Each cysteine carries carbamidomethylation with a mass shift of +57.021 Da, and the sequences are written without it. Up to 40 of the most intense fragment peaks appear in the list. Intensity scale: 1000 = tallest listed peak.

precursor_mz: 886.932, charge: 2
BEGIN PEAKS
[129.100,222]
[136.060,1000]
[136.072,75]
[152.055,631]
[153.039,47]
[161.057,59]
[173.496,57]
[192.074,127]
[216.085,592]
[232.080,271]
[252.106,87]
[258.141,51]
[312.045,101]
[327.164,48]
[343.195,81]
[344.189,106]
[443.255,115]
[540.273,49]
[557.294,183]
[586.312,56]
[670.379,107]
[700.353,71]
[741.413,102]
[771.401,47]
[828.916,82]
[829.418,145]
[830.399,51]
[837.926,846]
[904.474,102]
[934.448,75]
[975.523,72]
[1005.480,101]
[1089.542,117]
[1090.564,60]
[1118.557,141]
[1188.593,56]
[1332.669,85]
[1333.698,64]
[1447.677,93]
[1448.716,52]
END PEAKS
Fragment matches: 129.100: y1-H2O, 136.072: immonium Y, 258.141: y2-NH3, 343.195: b3, 344.189: y3-H3PO4, 443.255: y4-H3PO4, 557.294: y5-H3PO4, 586.312: b6, 670.379: y6-H3PO4, 700.353: b7, 741.413: y7-H3PO4, 771.401: b8, 837.926: precursor-H3PO4 2+, 904.474: y8-H3PO4, 934.448: b9, 975.523: y9-H3PO4, 1005.480: b10, 1089.542: y10-H3PO4, 1090.564: a11, 1118.557: b11, 1188.593: y11-H3PO4, 1332.669: y13-H3PO4, 1447.677: y14-H3PO4
Likeliest peptide: KVDGSVNAYAINVS[+79.9663]QK [confident]
Mods: phosphorylation on S14 | Chemical formula: C73H122N21O28P | Explained intensity: 46% | Cleavages seen: 7 of 15 | Source protein: U4/U6.U5 small nuclear ribonucleoprotein 27 kDa protein (SNRNP27, Q8WVK2) | Location: 119-134 | Protein's organism: Homo sapiens | Observed mass: 1771.849 Da | Order not fixed by the main ion series: K1-D3, G4-V6, N12-K16

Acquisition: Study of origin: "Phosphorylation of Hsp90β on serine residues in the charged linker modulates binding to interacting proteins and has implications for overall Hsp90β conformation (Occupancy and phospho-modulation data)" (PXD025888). Taxonomy: Homo sapiens. Run on Orbitrap Fusion.